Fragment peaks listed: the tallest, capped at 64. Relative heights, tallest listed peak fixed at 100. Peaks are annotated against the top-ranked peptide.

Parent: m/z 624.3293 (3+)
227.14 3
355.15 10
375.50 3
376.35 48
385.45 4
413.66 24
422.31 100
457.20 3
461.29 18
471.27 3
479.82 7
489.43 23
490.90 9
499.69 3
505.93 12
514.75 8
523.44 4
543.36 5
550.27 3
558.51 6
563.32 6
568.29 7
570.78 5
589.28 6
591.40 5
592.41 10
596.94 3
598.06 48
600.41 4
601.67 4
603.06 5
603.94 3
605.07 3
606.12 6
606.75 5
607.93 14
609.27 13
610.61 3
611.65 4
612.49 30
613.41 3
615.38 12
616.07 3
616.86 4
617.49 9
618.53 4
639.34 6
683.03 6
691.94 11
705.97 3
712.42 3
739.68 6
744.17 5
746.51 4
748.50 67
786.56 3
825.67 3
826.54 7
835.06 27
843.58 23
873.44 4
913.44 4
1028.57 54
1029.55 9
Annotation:
376.35 → y1
413.66 → b6 2+
422.31 → y5 2+
461.29 → b2
479.82 → y6 2+
489.43 → y2
505.93 → b8-H2O 2+
523.44 → y7 2+
563.32 → b9 2+
609.27 → y9 2+
617.49 → y3
618.53 → y3 isotope
691.94 → b11 2+
705.97 → y11 2+
712.42 → b5
746.51 → y4
748.50 → b12 2+
825.67 → y5-H2O
843.58 → y5
913.44 → b7
1028.57 → b8
1029.55 → b8 isotope
Putative peptide: [+229.1629]-C[+57.0215]APPGNSDPEQLK[+229.1629] [confident, 99%]
Elemental formula: C74[13C]8H133N19[15N]2O26S | Monoisotopic mass: 1869.9660 Da | Precursor error: +0.0 ppm | Explained intensity: 59% | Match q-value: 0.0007 | Order not shown by the fragments: C1-A2

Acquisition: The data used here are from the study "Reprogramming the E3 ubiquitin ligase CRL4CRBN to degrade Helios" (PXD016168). Source organism: Homo sapiens. Sample conditions: run type: fraction series; strain: Jurkat; material: cells; health: T-cell acute lymphoblastic leukemia cell line; time: 4 hours; tmt channels: vehicle (DMSO) x3, ALV1 1 µM, ALV2 1 µM; fraction: 13. Digestion: trypsin. Instrument and fragmentation method: Orbitrap Fusion Lumos, CID. Low-resolution MS/MS; allow 0.5 m/z on fragment masses.